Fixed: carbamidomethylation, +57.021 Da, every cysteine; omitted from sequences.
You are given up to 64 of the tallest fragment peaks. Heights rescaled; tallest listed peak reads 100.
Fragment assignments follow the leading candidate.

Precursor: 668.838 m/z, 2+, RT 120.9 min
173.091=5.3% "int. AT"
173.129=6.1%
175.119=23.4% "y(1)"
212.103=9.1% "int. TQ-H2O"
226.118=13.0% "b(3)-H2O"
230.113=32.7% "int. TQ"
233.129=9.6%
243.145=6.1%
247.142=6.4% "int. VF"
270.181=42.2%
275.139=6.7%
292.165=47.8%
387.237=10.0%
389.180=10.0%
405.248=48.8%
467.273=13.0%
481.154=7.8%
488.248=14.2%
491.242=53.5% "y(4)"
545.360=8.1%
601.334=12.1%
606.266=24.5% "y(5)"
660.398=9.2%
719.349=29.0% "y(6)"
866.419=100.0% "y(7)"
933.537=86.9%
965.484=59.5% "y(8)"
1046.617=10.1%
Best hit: AATQVFIDAMNR
Reliability: 99%
Alternatives: none
Elemental formula: C57H93N17O18S
Theoretical neutral mass: 1335.6605 Da
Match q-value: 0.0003
Organism: Pseudomonas aeruginosa
Measured neutral mass: 1335.661 Da

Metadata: Sample from Pseudomonas aeruginosa PAO1. Conditions of this sample: material: cells; medium: M9 minimal medium; time: 16 h (mid-log phase). The enzyme used for digestion was trypsin. MS instrument: Q Exactive.